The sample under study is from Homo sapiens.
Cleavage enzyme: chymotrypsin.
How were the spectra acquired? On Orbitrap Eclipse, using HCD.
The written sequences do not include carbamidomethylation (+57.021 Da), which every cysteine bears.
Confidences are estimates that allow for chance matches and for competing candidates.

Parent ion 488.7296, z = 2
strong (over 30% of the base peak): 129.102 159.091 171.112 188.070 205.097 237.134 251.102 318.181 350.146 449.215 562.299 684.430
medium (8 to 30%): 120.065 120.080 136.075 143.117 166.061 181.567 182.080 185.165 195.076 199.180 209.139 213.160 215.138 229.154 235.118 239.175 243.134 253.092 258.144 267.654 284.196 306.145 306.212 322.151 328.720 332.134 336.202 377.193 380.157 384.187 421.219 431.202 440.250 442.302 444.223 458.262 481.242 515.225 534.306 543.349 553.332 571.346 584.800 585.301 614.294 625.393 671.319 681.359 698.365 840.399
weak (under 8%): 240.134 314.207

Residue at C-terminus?
Tryptophan, i.e. W.

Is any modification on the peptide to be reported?
No reportable modification.

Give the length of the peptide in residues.
It contains 8 residues.

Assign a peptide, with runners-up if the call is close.
DYVHVGTW
Certainty: very strong, 99%

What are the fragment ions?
{"y1+": 205.097, "a2+": 251.102, "imm. W": 159.091, "imm. Y": 136.075, "b4+": 515.225, "y6+": 698.365, "y2+": 306.145, "b5+": 614.294, "b6+": 671.319, "y4-H2O+": 444.223}

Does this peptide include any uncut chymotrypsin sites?
Missed after Y2; count 1.

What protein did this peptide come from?
Metabotropic glutamate receptor 1 (GRM1, Q13255), residues 493 to 500.